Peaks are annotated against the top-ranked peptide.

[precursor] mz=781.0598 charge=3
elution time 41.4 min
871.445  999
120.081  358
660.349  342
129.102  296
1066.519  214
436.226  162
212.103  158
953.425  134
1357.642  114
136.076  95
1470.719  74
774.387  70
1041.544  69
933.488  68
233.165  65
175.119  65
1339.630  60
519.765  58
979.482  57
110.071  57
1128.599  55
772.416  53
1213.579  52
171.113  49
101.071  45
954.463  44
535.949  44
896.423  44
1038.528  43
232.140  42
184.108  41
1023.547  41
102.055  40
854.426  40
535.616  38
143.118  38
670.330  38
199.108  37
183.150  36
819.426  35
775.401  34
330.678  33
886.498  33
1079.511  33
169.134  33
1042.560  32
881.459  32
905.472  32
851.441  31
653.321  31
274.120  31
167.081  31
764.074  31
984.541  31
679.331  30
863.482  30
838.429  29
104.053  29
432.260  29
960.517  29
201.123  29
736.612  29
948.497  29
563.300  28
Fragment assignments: 175.119 -> y1+ +R | 232.140 -> y2+ +G | 432.260 -> y4+ +TV | 563.300 -> y5+ +M | 660.349 -> y6+ +P | 330.678 -> y6++ | 774.387 -> y7+ +N | 871.445 -> y8+ +P | 436.226 -> y8++ | 984.541 -> y9+ +L | 1041.544 -> y10+ +G | 1128.599 -> y11+ +S | 653.321 -> b6+ | 896.423 -> b9+ +DGA | 953.425 -> b10+ +G | 1066.519 -> b11+ +L | 1213.579 -> b12+ +F | 1357.642 -> b14+ +SG | 679.331 -> b14++ | 1470.719 -> b15+ +L | 854.426 -> y8-NH3+ | 1023.547 -> y10-H2O+ | 1339.630 -> b14-H2O+ | 670.330 -> b14-H2O++ | 775.401 -> b16-H2O++ | 143.118 -> internal GL-CO | 171.113 -> internal GL | 184.108 -> internal PN-CO | 201.123 -> internal TV | 212.103 -> internal PN | 104.053 -> Imm-M | 110.071 -> Imm-H | 120.081 -> Imm-F
Interpretation: SSDIIHDGAGLFSGLPNPMTVGR
Estimated confidence: high, 99%
Could also be: nothing close
PTMs: none
Formula: C101H161N29O33S
Monoisotopic mass: 2340.1532 Da
Intensity explained: 70%
Backbone bonds with an ion: 14 of 22
Source protein: Anthranilate phosphoribosyltransferase (trpD, B2ULG6)
Precursor neutral mass: 2340.158 Da
Residues the ladder does not order: S1-H6, D7-A9, T20-V21

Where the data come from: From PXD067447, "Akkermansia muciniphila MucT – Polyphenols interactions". The biological source of the sample is Akkermansia muciniphila ATCC BAA-835. Recorded for this sample: strain: MucT (ATCC BAA-835); material: cells; medium: basal medium; treatment: vehicle control; time: 21 h. Protein cleavage by trypsin. The instrument in this experiment was Orbitrap Exploris 480; ions were fragmented by HCD.